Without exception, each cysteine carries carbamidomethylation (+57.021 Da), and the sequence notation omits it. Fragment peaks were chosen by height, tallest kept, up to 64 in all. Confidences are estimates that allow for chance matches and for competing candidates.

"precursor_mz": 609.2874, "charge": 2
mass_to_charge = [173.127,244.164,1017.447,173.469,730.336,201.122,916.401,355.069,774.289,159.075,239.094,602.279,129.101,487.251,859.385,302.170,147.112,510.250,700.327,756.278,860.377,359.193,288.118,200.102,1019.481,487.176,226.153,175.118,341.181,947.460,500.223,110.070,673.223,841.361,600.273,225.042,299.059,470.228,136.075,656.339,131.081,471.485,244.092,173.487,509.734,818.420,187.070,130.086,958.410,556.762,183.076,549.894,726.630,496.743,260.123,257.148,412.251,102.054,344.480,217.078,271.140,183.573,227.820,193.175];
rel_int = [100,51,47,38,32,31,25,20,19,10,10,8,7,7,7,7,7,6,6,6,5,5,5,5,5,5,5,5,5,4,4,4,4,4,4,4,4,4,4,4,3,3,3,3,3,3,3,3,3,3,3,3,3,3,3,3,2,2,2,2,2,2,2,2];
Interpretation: ISSAQEDDQPK
How sure: 0.45
Runners-up: ISSQAEDDQPK [0.25]; ISSQAEDQDPK [0.05]
The peaks leave doubt about the order of one residue pair.
Neutral mass: 1216.560 Da
Peak assignments (best match): 147.112 y1, 244.164 y2, 602.279 y5, 859.385 y7, 1017.447 y9, 201.122 b2, 359.193 b4, 487.251 b5, 129.101 y1-H2O, 130.086 y1-NH3, 226.153 y2-H2O, 841.361 y7-H2O, 500.223 y9-H2O^2, 341.181 b4-H2O, 470.228 b5-NH3, 173.127 a2, 600.273 prec-H2O^2, 131.081 SA-CO internal, 159.075 SA internal, 200.102 AQ internal, 244.092 DQ internal, 102.054 immonium E

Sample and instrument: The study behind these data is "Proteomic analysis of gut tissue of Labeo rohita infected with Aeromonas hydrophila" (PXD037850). Species of origin: Labeo rohita. Experimental condition: material: intestine tissue; treatment: vehicle (PBS injection); time: 48 hours post infection. Enzyme used for proteolysis: trypsin. Fragmentation: HCD; instrument: Orbitrap Fusion.